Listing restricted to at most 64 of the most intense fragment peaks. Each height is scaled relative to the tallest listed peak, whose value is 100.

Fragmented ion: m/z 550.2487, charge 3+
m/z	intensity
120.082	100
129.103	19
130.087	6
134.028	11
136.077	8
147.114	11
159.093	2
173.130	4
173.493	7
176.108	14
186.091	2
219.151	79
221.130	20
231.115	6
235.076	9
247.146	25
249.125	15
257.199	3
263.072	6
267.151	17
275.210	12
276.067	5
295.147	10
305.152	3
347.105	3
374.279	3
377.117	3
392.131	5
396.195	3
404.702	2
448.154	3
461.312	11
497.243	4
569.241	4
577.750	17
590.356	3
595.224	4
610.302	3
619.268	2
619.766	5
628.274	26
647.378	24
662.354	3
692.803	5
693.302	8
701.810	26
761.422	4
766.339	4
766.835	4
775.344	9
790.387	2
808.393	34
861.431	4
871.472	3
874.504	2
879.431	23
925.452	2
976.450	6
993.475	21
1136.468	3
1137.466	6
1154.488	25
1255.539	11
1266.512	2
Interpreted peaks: 120.082 [Imm-F], 129.103 [y1-H2O], 130.087 [y1-NH3], 147.114 [y1], 219.151 [a2], 221.130 [internal-FT-CO], 231.115 [internal-FT-H2O], 235.076 [internal-TC(+58.01)-CO], 247.146 [b2], 249.125 [internal-FT], 257.199 [y2-H2O], 263.072 [internal-TC(+58.01)], 267.151 [internal-FF-CO], 275.210 [y2], 276.067 [internal-C(+58.01)N], 295.147 [internal-FF], 347.105 [internal-C(+58.01)NA], 374.279 [y3], 377.117 [internal-TC(+58.01)N], 396.195 [internal-FFT], 404.702 [y7²⁺], 448.154 [internal-TC(+58.01)NA], 461.312 [y4], 497.243 [y9²⁺], 569.241 [y10-NH3²⁺], 577.750 [y10²⁺], 590.356 [y5], 619.268 [y11-H2O²⁺], 619.766 [y11-NH3²⁺], 628.274 [y11²⁺], 647.378 [y6], 692.803 [y12-H2O²⁺], 693.302 [y12-H2O²⁺ 13C], 701.810 [y12²⁺], 766.339 [y13-H2O²⁺], 766.835 [y13-NH3²⁺], 775.344 [y13²⁺], 790.387 [y7-H2O], 808.393 [y7], 879.431 [y8], 976.450 [y9-NH3], 993.475 [y9], 1137.466 [y10-NH3], 1154.488 [y10], 1255.539 [y11]
Candidate: VFFTC(+58.01)NAC(+58.01)GESVKK
Confidence in the match: 0.99
Modified residues: carboxymethylation on C5 and carboxymethylation on C8; Molecular formula: C71H109N17O24S2; Monoisotopic mass: 1647.7273 Da; Error: -1.8 ppm; Backbone bonds with an ion: 13 of 13; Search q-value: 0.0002; Protein's organism: Homo sapiens

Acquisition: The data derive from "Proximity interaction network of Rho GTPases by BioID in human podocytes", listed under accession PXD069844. Derived from Homo sapiens. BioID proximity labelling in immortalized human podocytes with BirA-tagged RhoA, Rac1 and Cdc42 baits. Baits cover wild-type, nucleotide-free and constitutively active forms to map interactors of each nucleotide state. Experimental condition: material: immortalized podocytes, streptavidin pulldown; treatment: BioID bait Rac1; genotype: wild type. Proteolytic enzyme: trypsin. Mass spectrometer: Orbitrap Fusion.